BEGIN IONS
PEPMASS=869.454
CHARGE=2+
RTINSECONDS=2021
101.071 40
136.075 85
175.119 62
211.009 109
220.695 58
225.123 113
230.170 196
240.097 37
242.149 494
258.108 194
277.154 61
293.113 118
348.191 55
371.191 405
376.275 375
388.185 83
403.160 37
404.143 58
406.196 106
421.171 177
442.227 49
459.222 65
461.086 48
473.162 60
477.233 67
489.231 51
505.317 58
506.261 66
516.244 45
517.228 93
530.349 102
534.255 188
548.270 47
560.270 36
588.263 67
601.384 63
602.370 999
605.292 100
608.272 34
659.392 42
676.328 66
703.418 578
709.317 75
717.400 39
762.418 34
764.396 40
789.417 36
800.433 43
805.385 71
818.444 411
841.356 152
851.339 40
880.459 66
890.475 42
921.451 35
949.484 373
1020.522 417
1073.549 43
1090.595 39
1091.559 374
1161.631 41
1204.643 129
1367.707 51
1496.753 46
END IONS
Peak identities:
101.071 → imm Q
136.075 → imm Y
225.123 → b2-NH3+
230.170 → intact tag
240.097 → int. QE-H2O
242.149 → b2+
258.108 → int. QE
277.154 → int. YL
293.113 → int. EY
348.191 → int. YLA
371.191 → b3+
376.275 → y1+
388.185 → int. EYL-H2O
403.160 → int. QEY-H2O
406.196 → int. EYL
421.171 → int. QEY
477.233 → int. EYLA
505.317 → y2+
506.261 → a4+
516.244 → b4-H2O+
517.228 → b4-NH3+
534.255 → b4+
602.370 → y3+
703.418 → y4+
789.417 → b7+
800.433 → y5-H2O+
818.444 → y5+
949.484 → y6+
1020.522 → y7+
1073.549 → y8-H2O+
1091.559 → y8+
1204.643 → y9+
1367.707 → y10+
1496.753 → y11+
Plausible peptides:
- IQEYLAAMDTPEK[TMT6plex] 99%
Modifications: a TMT 6/10/11-plex tag on K13 | Calculated monoisotopic mass: 1736.8858 Da | Explained intensity: 79% | Bonds covered: 11 of 12 | Observed mass: 1736.893 Da | Residues whose order the peaks leave open: I1-Q2

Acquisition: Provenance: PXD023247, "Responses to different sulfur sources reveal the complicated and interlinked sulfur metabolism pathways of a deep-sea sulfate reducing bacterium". In terms of species, the sample is from Oceanidesulfovibrio marinus. Peptides were generated by digestion with trypsin. The mass spectrometer used was Q Exactive Plus, with HCD as the fragmentation method.